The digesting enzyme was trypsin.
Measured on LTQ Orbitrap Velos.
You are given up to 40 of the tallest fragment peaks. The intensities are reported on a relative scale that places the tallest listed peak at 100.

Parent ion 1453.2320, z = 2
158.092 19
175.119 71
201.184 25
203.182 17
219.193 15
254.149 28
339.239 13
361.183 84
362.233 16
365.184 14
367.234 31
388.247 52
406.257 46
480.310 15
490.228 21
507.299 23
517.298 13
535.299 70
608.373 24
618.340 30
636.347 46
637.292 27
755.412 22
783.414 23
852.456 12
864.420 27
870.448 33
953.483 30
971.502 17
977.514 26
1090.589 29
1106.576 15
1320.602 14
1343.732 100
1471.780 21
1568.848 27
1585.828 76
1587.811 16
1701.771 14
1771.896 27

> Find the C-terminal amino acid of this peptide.
R, that is, arginine.

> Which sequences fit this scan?
(+304.21)-TQ(+0.98)TFSTYADNQPGVLIQVFEGER
Certainty: very strong, 99%

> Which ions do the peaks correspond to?
y(1): 175.119
y(3): 361.183
y(4): 490.228
y(5): 637.292
y(7): 864.420
y(8): 977.514
y(9): 1090.589
y(12): 1343.732
y(13): 1471.780
y(14): 1585.828
y(16): 1771.896
b(1): 406.257
b(2): 535.299
b(3): 636.347
b(4): 783.414
b(5): 870.448
b(6): 971.502
b(9): 1320.602
y(1)-17: 158.092
b(2)-18: 517.298
b(3)-18: 618.340
b(6)-18: 953.483
a(2): 507.299
internal-PGV: 254.149
internal-PGVL: 367.234
internal-PGVLIQ: 608.373